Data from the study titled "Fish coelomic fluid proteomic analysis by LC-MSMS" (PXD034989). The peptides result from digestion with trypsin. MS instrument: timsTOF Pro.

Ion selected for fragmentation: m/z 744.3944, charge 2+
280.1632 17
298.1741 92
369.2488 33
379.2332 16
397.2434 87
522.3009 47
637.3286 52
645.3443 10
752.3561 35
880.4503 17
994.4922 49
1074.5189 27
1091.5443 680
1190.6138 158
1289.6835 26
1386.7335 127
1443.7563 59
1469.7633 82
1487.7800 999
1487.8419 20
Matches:
1) TPVVPNKDDYLAR, 0.99
Modified residues: none
Precursor mass error: -2.5 ppm
Matched intensity: 94%
Bonds covered: 9 of 12
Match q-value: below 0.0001
Precursor neutral mass: 1486.774 Da
Residues whose order the peaks leave open: Y10-R13
Peak annotations:
280.1632 → b3-H2O
298.1741 → b3
369.2488 → a4
379.2332 → b4-H2O
397.2434 → b4
522.3009 → y4
637.3286 → y5
645.3443 → y11 2+
752.3561 → y6
880.4503 → y7
994.4922 → y8
1074.5189 → y9-NH3
1091.5443 → y9
1190.6138 → y10
1289.6835 → y11
1386.7335 → y12
1487.7800 → prec